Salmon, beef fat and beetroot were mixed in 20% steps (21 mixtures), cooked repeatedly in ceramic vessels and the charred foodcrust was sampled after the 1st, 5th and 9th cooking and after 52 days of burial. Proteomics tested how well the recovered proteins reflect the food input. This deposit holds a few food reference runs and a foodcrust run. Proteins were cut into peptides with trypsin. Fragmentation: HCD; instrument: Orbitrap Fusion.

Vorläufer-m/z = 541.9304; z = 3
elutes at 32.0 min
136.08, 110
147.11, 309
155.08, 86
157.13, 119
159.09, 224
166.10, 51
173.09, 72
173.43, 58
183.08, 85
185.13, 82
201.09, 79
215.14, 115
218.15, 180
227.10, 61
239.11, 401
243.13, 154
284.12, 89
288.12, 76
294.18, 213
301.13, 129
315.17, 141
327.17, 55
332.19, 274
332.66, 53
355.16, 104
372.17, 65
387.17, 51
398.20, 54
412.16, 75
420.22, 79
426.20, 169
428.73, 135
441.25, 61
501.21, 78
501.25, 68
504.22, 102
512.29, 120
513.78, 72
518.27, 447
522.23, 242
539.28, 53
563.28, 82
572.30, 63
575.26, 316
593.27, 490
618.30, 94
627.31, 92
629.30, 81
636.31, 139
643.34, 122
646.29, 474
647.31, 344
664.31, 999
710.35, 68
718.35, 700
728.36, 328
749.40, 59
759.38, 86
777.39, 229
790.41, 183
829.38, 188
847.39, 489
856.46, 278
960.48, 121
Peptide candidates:
- HTPEGAALEAEWNAK [99%]
Modified residues: none
Explained intensity: 77%
Backbone bonds with an ion: 11 of 14
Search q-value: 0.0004
Protein: transketolase (BVRB_2g044900, A0A0J8E8A5)
Species: Beta vulgaris
Observed mass: 1622.769 Da
Residues the ladder does not order: H1-T2, P3-G5
Fragment ions: {"y1+": 147.11, "AL-CO internal": 157.13, "imm(W)": 159.09, "EA-CO internal": 173.09, "EA-H2O internal": 183.08, "AL internal": 185.13, "EA internal": 201.09, "LE-CO internal": 215.14, "y2+": 218.15, "PE internal": 227.10, "b2+": 239.11, "LE internal": 243.13, "PEG internal": 284.12, "WN internal": 301.13, "y3-NH3+": 315.17, "y3+": 332.19, "b7++": 332.66, "PEGA internal": 355.16, "WNA internal": 372.17, "AEW internal": 387.17, "PEGAA internal": 426.20, "AEWN internal": 501.21, "y4-NH3+": 501.25, "b5-H2O+": 504.22, "y4+": 518.27, "b5+": 522.23, "PEGAAL internal": 539.28, "b6-H2O+": 575.26, "b6+": 593.27, "y5-H2O+": 629.30, "a7+": 636.31, "b7-H2O+": 646.29, "y5+": 647.31, "b7+": 664.31, "y6+": 718.35, "a8+": 749.40, "b8-H2O+": 759.38, "b8+": 777.39, "y7-H2O+": 829.38, "y7+": 847.39, "y8+": 960.48}